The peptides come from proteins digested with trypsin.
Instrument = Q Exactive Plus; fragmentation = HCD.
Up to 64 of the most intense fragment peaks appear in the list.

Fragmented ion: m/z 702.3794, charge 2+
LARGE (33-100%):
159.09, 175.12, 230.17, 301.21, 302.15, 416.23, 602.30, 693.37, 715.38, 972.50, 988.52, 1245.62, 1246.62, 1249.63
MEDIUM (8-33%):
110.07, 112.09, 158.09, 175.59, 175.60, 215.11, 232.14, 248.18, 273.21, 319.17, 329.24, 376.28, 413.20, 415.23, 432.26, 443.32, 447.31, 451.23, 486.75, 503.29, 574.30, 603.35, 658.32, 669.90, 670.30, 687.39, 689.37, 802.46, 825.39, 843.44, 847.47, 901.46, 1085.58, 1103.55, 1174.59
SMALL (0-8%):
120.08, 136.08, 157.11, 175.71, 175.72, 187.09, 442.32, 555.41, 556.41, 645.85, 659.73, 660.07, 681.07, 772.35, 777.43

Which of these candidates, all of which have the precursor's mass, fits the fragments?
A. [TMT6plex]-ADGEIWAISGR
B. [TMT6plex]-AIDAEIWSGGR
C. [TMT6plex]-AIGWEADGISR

It is A, [TMT6plex]-ADGEIWAISGR.

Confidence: 0.99
Ion assignments: imm(R-NH3) at 112.09, y1-H2O at 157.11, y1-NH3 at 158.09, imm(W) at 159.09, y1 at 175.12, y2-NH3 at 215.11, cleaved tag at 230.17, y2 at 232.14, a1 at 273.21, b1 at 301.21, y3-NH3 at 302.15, y3 at 319.17, y4-NH3 at 415.23, b2 at 416.23, y4 at 432.26, y5 at 503.29, a4 at 574.30, b4 at 602.30, a5 at 687.39, y6 at 689.37, prec-H2O(2+) at 693.37, b5 at 715.38, y7 at 802.46, b6 at 901.46, b7 at 972.50, y9 at 988.52, b8 at 1085.58, y10 at 1103.55